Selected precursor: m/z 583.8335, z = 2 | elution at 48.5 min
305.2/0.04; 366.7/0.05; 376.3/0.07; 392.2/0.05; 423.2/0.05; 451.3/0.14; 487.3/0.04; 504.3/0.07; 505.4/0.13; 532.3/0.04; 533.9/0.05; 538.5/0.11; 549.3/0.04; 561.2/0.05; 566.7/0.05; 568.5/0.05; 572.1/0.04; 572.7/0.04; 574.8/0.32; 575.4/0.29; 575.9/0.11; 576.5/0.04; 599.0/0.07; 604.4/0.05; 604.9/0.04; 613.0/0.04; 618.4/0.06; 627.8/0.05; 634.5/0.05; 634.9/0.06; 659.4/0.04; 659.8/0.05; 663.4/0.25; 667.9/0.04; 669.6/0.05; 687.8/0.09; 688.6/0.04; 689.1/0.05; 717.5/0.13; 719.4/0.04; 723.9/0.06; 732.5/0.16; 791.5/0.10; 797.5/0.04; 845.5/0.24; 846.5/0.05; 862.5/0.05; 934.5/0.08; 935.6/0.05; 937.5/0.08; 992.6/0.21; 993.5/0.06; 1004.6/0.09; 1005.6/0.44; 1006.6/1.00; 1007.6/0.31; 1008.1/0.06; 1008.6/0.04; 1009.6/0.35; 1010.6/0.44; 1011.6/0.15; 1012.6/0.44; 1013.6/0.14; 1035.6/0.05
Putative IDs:
* [TMTpro]-AQNNLFR (confident)
PTMs: a TMTpro tag on the N-terminus | Chemical formula: C45[13C]7H84N14[15N]2O14 | Calculated mass: 1165.6528 Da | Error: -0.3 ppm | Share of listed intensity explained: 23% | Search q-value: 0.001 | Protein match: Aminopeptidase (ANPEP, F6VKN1) | Protein positions: 606-612 | Organism: Macaca mulatta | Precursor neutral mass: 1165.652 Da | Residues whose order the peaks leave open: none
Peak assignments: parent-H2O^2 (574.8); y5 (663.4); b5 (845.5); b6 (992.6); b4 (732.5); y6 (791.5); b2 (504.3); b1 (376.3); b3 (618.4); b6+i (993.5); b5+i (846.5); y2-NH3 (305.2); y4-NH3 (532.3); y4 (549.3); b2-NH3 (487.3)

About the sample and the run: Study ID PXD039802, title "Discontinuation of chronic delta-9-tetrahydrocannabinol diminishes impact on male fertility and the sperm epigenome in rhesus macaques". Species sampled: Macaca mulatta. Recorded for this sample: run type: fraction series; material: seminal fluid; mixed conditions: pre-THC, moderate THC, heavy THC and post-discontinuation samples plus pooled reference. Proteins were proteolysed with trypsin. Mass spectrometer used: Orbitrap Fusion. Fragment masses are of low resolution, good to about 0.5 m/z.